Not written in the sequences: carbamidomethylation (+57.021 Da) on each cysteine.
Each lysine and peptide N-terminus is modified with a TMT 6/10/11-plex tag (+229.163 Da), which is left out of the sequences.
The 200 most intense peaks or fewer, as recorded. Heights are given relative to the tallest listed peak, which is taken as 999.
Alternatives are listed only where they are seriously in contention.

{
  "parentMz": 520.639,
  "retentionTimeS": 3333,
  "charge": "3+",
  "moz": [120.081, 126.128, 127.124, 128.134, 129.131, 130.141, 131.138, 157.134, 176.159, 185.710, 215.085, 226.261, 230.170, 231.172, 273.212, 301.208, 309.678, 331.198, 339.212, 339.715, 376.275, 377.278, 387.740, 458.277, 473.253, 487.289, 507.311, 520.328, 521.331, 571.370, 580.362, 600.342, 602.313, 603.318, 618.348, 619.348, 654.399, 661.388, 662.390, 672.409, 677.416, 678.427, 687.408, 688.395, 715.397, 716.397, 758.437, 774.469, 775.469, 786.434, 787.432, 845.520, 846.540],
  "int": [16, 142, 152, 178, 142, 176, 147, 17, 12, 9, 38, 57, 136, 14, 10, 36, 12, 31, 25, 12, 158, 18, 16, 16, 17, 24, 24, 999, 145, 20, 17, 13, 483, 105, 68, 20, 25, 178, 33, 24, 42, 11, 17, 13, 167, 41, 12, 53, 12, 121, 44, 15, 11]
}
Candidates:
#1 AWDIAIAT(-18.01)MK: good
PTMs: dehydration on T8
Molecular formula: C67[13C]8H120N14[15N]2O17S
Bond coverage: 8 of 9
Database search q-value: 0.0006
Organism: Homo sapiens
Observed mass: 1558.895 Da
Interpreted peaks: 602.313 [b3] | 128.134 [reporter ion] | 661.388 [y4] | 130.141 [reporter ion] | 715.397 [b4] | 376.275 [y1] | 127.124 [reporter ion] | 131.138 [reporter ion] | 129.131 [reporter ion] | 126.128 [reporter ion] | 230.170 [whole tag] | 786.434 [b5] | 603.318 [b3 M+1] | 774.469 [y5] | 787.432 [b5 M+1] | 716.397 [b4 M+1] | 215.085 [internal T(-18.01)M] | 301.208 [b1] | 662.390 [y4 M+1] | 331.198 [y4^2] | 487.289 [b2] | 507.311 [y2] | 377.278 [y1 M+1] | 387.740 [y5^2] | 845.520 [y6] | 231.172 [whole tag M+1] | 758.437 [a5] | 775.469 [y5 M+1] | 273.212 [a1]

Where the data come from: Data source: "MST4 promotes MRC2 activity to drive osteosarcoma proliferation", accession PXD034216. Sample from Homo sapiens. Recorded for this sample: strain: SaOS-2; material: osteosarcoma cells; tmt mix: MST4 overexpression and empty vector control, three replicates each. Digestion enzyme: trypsin. The spectra come from Orbitrap Fusion, and fragmentation was by HCD.